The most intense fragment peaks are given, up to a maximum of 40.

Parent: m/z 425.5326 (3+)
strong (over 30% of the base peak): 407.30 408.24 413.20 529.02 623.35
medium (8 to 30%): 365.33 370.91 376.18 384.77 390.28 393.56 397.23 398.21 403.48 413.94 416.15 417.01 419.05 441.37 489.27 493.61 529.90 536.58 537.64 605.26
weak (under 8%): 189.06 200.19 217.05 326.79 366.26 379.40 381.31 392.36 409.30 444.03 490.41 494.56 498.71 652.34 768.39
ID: EAYQMYLNSR (99%)
PTMs: none
Bond coverage: 5 of 9
Observed mass: 1273.576 Da
Annotated peaks:
mz,ion
623.35,b5
384.77,b6-H2O^2
489.27,y4
376.18,y3
441.37,b7-H2O^2
537.64,y8^2
393.56,b6^2
605.26,b5-H2O
768.39,b6-H2O
392.36,y6^2
326.79,y5^2
652.34,y5
490.41,y4+i

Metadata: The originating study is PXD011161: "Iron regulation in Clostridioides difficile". The origin of the sample is Clostridioides difficile 050-P50-2011. Cells lysed by sonication in urea/thiourea/CHAPS buffer, acetone precipitation, SDS-PAGE with lanes cut into 10 slices, in-gel trypsin digestion; nanoLC (self-packed C18, 80 min acetic acid/acetonitrile gradient) on an Orbitrap Elite. Sample details: material: cells (cytoplasmic proteome); genotype: wild type; treatment: low iron; dose: 0.2 µM iron; time: exponential growth phase; medium: Clostridium difficile minimal medium (CDMM). The protein sample was treated with trypsin for digestion. Data were collected with CID fragmentation on LTQ Orbitrap Elite. The fragment scans are low resolution (about ±0.5 m/z).